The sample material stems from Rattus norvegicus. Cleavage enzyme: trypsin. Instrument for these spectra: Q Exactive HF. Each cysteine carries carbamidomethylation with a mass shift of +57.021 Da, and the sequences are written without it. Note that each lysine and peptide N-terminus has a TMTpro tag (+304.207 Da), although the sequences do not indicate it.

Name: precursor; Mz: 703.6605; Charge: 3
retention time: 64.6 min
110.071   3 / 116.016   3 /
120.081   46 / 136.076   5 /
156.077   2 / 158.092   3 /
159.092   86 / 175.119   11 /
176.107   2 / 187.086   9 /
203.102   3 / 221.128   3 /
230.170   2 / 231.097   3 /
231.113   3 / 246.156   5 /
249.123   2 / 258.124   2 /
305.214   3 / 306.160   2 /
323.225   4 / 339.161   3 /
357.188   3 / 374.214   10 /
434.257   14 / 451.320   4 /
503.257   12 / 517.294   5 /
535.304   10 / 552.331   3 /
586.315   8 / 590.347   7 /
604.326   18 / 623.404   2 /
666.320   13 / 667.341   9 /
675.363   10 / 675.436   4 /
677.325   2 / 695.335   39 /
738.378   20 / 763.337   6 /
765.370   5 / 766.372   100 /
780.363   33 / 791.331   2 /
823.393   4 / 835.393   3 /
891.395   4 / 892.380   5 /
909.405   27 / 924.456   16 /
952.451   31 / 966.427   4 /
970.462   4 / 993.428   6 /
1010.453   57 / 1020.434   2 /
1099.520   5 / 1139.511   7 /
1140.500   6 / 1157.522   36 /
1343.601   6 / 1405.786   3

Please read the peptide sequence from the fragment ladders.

Neutral precursor mass: 2107.960 Da, from m/z 703.6605 at charge 3+.

y ladder from the C-terminus, baseline water + proton = 19.018:
y1 175.119: +156.101 = R
y2 246.156: +71.037 = A
y3 374.214: +128.058 = Q
y4 503.257: +129.043 = E
y5 666.320: +163.063 = Y
y6 780.363: +114.043 = N
y7 909.405: +129.042 = E
y8 1010.453: +101.048 = T
y9 1157.522: +147.069 = F
y10 1343.601: +186.079 = W
Subtracting the last y ion from MH+: 765.37 = a gap, not read here

b series, read from the N-terminus, beginning at a proton (1.007):
b1 434.257: +433.250 = E with the terminal +304.21
b2 535.304: +101.047 = T
b3 695.335: +160.031 = C(+57.02)
b4 766.372: +71.037 = A
b5 952.451: +186.079 = W
b6 1099.520: +147.069 = F

ETCAWFTENYEQAR is the matched peptide, and its calculated mass is 2107.959 Da.

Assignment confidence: confident
Annotated peaks:
ion	m/z
y1 +R	175.119
y2 +A	246.156
y3 +Q	374.214
y4 +E	503.257
y5 +Y	666.320
y6 +N	780.363
y7 +E	909.405
y8 +T	1010.453
y9 +F	1157.522
y10 +W	1343.601
b1 +E	434.257
b2 +T	535.304
b3 +C	695.335
b4 +A	766.372
b5 +W	952.451
b6 +F	1099.520
y1-NH3	158.092
y3-NH3	357.188
y6-NH3	763.337
y7-H2O	891.395
y7-NH3	892.380
y8-NH3	993.428
y9-H2O	1139.511
y9-NH3	1140.500
b2-H2O	517.294
b3-H2O	677.325
a3	667.341
a4	738.378
a5	924.456
internal TE-CO	203.102
internal FT-CO	221.128
internal TE	231.097
internal FT-H2O	231.113
internal FT	249.123
internal AW	258.124
immonium F	120.081
immonium Y	136.076
immonium W	159.092
cleaved tag	305.214